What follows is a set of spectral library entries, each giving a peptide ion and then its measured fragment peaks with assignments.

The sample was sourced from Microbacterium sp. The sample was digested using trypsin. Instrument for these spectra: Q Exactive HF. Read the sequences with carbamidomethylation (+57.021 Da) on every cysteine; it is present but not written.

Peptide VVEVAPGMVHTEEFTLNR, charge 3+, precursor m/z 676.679
143.118(3) "VA-CO internal",
155.082(13) "PG internal",
169.134(3),
171.113(8) "VA internal",
171.149(100) "a2",
173.129(12),
175.119(23) "y1",
183.113(8),
187.072(2),
199.109(3),
199.144(57) "b2",
199.180(2),
200.145(2),
201.123(25) "VE-CO internal",
211.108(3) "VE-H2O internal",
213.161(3),
229.118(26) "VE internal",
235.120(2),
237.135(2) "VH internal",
270.181(3),
272.170(3),
282.145(3) "EVA-H2O internal",
286.121(22) "PGM internal",
287.245(2),
289.163(3) "y2",
300.155(4) "EVA internal",
302.525(6),
328.187(31) "b3",
357.195(12),
373.224(2),
385.193(10) "PGMV internal",
391.194(3),
399.222(7) "VEVA internal",
402.244(3) "y3",
427.256(3) "b4",
494.251(3),
503.290(3) "y4",
506.221(3),
522.252(11) "PGMVH internal",
569.332(3),
605.297(3),
650.361(4) "y5",
654.336(5),
734.331(4),
765.875(4) "y13 2+",
767.412(3),
779.404(4) "y6",
880.497(4),
908.451(12) "y7",
928.481(2),
1009.493(25) "y8",
1146.559(37) "y9",
1245.627(12) "y10",
1433.687(4) "y12",
1530.738(9) "y13",
1531.716(3)
Estimated confidence: 99%

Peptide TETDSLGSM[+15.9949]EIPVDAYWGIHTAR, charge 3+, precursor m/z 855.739
185.093(9),
197.129(9) "PV internal",
201.123(3) "SL internal",
203.069(2) "DS internal",
203.103(44) "a2",
203.124(2),
213.088(7) "b2-H2O",
215.140(2),
217.083(9) "TD internal",
231.098(50) "b2",
235.076(8) "SM[+15.9949] internal",
246.157(7) "y2",
277.086(15) "M[+15.9949]E internal",
286.105(9) "TDS-H2O internal",
292.097(7) "GSM[+15.9949] internal",
304.115(9) "TDS internal",
312.155(22) "PVD internal",
332.147(9) "b3",
347.205(9) "y3",
357.141(3),
364.117(11) "SM[+15.9949]E internal",
383.196(8) "PVDA internal",
390.171(7) "M[+15.9949]EI internal",
393.142(3),
399.187(3),
403.129(8),
421.139(24) "GSM[+15.9949]E internal",
429.162(2) "b4-H2O",
447.174(3) "b4",
466.273(2),
470.224(3),
477.209(2),
484.263(16) "y4",
488.220(2),
489.214(2),
498.190(2),
506.229(9),
516.209(10),
534.222(12),
546.262(3) "PVDAY internal",
597.349(3) "y5",
611.269(3),
619.309(3),
629.287(8) "b6-H2O",
647.298(6) "b6",
654.369(28) "y6",
693.360(3) "y12 2+",
837.330(2),
840.452(22) "y7",
1003.513(11) "y8",
1014.328(3),
1067.428(3) "b10",
1074.552(19) "y9",
1156.554(3),
1162.520(2),
1180.515(2) "b11",
1189.575(17) "y10",
1242.706(9),
1288.659(3) "y11",
1289.635(4),
1385.699(94) "y12",
1386.305(3),
1386.701(100) "y12 iso1",
1499.758(3)
Estimated confidence: 99%